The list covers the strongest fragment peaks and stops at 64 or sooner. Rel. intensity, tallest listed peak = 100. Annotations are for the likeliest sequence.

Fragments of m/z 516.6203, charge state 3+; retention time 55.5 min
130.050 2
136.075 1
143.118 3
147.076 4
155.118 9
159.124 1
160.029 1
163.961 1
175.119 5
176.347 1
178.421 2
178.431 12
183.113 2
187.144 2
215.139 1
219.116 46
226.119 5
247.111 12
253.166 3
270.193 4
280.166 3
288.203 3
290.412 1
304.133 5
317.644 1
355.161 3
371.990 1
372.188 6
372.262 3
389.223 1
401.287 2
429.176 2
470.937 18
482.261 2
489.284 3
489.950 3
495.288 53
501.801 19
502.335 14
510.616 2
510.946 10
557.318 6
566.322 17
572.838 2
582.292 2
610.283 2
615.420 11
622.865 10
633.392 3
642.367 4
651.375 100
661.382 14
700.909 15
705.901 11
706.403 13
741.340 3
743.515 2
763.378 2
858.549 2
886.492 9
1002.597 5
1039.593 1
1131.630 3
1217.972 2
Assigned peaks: 175.119 y_1 +R | 288.203 y_2 +L | 401.287 y_3 +I | 502.335 y_4 +T | 615.420 y_5 +L | 743.515 y_6 +K | 372.262 y_6++ | 858.549 y_7 +D | 1002.597 y_9 +GS | 501.801 y_9++ | 1131.630 y_10 +E | 566.322 y_10++ | 622.865 y_11++ +L | 651.375 y_12++ +G | 700.909 y_13++ +V | 247.111 b_2 +M(+15.99)V | 304.133 b_3 +G | 270.193 y_2-H2O | 557.318 y_10-H2O++ | 642.367 y_12-H2O++ | 183.113 b_2-CH4SO | 482.261 b_5-CH4SO | 741.340 b_8-CH4SO | 219.116 a_2 | 495.288 p-CH4SO+++ | 510.616 p-H2O+++ | 510.946 p-NH3+++ | 187.144 LT-CO internal | 215.139 LT internal
Plausible peptides:
- M(+15.99)VGLEGSDKLTILR - 0.99
Modifications: oxidation on M1
Molecular formula: C66H118N18O22S
Theoretical neutral mass: 1546.8389 Da
Precursor error: +0.1 ppm
Cleavages seen: 12 of 13
Protein match: Ficolin-2 (FCN2, Q15485)
Position in protein: 37-50
Taxon: Homo sapiens
Order taken from the database: G6-S7

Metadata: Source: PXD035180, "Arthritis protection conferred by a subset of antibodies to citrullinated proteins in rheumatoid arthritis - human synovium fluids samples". Sample organism: Homo sapiens. Enzyme used for proteolysis: trypsin. Spectra were acquired by HCD fragmentation; the instrument was Orbitrap Fusion Lumos.